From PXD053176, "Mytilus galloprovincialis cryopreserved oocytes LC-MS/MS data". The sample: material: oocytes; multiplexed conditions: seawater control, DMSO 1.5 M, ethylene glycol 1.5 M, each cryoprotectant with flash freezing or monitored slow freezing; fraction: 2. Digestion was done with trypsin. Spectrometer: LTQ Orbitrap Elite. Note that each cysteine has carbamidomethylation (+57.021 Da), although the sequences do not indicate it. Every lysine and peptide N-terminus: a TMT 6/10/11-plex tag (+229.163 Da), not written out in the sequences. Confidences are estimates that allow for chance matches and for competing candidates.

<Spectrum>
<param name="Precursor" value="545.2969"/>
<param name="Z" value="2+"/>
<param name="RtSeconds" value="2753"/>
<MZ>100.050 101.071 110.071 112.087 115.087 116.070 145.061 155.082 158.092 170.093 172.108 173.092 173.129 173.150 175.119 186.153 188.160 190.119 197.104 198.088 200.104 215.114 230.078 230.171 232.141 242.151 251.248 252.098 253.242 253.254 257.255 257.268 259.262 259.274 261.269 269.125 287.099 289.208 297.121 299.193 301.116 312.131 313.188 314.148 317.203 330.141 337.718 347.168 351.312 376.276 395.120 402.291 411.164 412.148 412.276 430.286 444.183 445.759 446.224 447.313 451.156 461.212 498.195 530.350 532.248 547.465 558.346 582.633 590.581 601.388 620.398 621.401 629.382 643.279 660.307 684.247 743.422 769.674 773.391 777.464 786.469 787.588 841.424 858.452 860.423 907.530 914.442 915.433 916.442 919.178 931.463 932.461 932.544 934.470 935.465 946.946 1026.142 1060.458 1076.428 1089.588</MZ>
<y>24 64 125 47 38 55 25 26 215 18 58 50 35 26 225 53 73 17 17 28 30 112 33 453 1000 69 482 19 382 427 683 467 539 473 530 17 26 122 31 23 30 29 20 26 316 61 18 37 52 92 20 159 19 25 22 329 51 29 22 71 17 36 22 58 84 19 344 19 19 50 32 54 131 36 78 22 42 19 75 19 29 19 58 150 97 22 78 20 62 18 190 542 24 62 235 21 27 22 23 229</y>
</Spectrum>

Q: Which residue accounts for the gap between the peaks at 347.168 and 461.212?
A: Measured gap 114.044 versus residue mass 114.043: a match to asparagine (N).

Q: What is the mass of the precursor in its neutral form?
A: The m/z less the proton mass (1.00728), all multiplied by 2, is 1088.579 Da.

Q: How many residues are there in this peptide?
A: 8 residues in total.

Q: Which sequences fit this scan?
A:
  SIQANDGR: 99%

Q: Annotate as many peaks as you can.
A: 175.119 -> y1 +R | 232.141 -> y2 +G | 347.168 -> y3 +D | 461.212 -> y4 +N | 532.248 -> y5 +A | 660.307 -> y6 +Q | 773.391 -> y7 +I | 317.203 -> b1 +S | 430.286 -> b2 +I | 558.346 -> b3 +Q | 629.382 -> b4 +A | 743.422 -> b5 +N | 858.452 -> b6 +D | 158.092 -> y1-NH3 | 215.114 -> y2-NH3 | 330.141 -> y3-NH3 | 444.183 -> y4-NH3 | 643.279 -> y6-NH3 | 412.276 -> b2-H2O | 841.424 -> b6-NH3 | 289.208 -> a1 | 402.291 -> a2 | 530.350 -> a3 | 601.388 -> a4 | 1089.588 -> precursor | 287.099 -> internal NDG | 301.116 -> internal AND | 313.188 -> internal IQA | 314.148 -> internal QAN | 101.071 -> imm Q | 112.087 -> imm R-NH3 | 230.171 -> intact tag

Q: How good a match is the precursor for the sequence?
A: A theoretical m/z of 545.2961 puts the error at +1.4 ppm.

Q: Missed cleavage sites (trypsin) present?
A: No.

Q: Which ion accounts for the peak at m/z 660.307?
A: Peak m/z 660.307 -> y6: the last 6 residues (QANDGR), charge 1+.